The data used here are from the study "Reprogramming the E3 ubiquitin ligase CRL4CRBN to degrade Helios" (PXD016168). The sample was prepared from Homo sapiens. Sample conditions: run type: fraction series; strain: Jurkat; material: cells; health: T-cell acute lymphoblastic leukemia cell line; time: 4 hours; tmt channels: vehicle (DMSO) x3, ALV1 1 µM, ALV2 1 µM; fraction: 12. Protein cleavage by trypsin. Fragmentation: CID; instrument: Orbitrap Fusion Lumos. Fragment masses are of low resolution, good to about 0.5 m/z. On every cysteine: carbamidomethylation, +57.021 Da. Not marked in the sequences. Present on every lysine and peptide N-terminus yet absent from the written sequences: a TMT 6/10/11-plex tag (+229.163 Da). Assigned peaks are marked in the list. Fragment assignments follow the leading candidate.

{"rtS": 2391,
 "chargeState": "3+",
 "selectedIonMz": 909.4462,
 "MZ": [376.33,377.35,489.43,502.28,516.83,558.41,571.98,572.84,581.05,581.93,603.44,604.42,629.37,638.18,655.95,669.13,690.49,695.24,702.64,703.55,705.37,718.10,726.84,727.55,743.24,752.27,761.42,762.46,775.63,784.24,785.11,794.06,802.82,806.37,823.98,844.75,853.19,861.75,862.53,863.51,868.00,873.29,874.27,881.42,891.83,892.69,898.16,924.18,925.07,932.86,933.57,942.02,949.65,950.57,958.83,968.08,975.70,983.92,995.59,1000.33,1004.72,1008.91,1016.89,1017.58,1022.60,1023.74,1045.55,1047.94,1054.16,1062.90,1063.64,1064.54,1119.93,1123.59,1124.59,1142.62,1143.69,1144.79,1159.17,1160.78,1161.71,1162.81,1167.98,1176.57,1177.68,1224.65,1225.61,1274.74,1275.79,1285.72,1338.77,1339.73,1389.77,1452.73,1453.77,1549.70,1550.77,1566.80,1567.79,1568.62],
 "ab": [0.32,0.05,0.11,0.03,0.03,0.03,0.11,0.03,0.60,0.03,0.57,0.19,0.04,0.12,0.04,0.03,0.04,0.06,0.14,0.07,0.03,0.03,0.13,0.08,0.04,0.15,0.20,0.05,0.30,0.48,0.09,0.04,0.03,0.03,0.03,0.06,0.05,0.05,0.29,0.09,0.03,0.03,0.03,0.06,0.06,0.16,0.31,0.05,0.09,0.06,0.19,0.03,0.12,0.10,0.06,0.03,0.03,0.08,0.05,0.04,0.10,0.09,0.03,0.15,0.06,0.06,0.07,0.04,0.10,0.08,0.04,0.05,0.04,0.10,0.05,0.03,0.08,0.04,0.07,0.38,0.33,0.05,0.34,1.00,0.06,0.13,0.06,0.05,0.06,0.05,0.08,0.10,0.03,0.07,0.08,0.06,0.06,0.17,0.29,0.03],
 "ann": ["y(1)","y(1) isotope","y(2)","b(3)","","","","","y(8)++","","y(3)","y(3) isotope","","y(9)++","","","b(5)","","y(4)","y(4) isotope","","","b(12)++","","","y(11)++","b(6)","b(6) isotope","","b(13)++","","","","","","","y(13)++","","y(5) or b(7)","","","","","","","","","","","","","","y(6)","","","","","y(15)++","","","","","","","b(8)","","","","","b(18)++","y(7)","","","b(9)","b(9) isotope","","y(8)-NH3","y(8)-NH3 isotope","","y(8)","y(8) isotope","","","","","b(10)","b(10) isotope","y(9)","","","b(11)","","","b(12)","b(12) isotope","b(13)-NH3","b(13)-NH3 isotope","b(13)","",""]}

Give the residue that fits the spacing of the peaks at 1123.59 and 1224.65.
The gap equals 101.06 and corresponds to threonine (T), which has a residue mass of 101.05.

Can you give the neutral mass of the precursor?
Mass (neutral) 2725.317 Da, computed as (m/z − 1.00728) × 3.

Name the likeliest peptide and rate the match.
1. TGNSTATCTTNNNPNSCVNIK (99%)

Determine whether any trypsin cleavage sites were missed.
It has none.